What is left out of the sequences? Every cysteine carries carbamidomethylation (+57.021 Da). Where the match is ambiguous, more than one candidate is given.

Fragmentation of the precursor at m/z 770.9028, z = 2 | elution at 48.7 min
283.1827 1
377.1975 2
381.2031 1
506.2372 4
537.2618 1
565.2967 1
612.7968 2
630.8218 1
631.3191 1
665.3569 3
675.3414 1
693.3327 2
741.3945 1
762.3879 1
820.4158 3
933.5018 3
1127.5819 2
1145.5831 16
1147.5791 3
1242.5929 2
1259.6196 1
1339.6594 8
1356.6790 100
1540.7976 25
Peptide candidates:
- AIPNPDLKWEETK (confidence 99%)
PTMs: none
Molecular formula: C70H109N17O22
Monoisotopic mass: 1539.7933 Da
Matched intensity: 93%
Backbone bonds with an ion: 7 of 12
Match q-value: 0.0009
Species: Flavobacterium johnsoniae
Observed mass: 1539.791 Da
Cleavage: one end was not made by the enzyme
Residues whose order the peaks leave open: A1-I2, P5-D6, K8-W9, E11-K13
Explained peaks:
- 377.1975: y3
- 506.2372: y4
- 537.2618: internal PNPDL
- 665.3569: internal PNPDLK
- 762.3879: precursor-NH3^2+
- 820.4158: y6
- 933.5018: y7
- 1127.5819: y9-H2O
- 1145.5831: y9
- 1147.5791: b10-NH3
- 1242.5929: y10-NH3
- 1259.6196: y10
- 1339.6594: y11-NH3
- 1356.6790: y11
- 1540.7976: precursor

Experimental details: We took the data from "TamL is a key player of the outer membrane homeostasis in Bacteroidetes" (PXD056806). Sample species: Flavobacterium johnsoniae. Conditions of this sample: medium: CYE medium. Proteins were cut into peptides with trypsin. Which instrument? timsTOF Pro.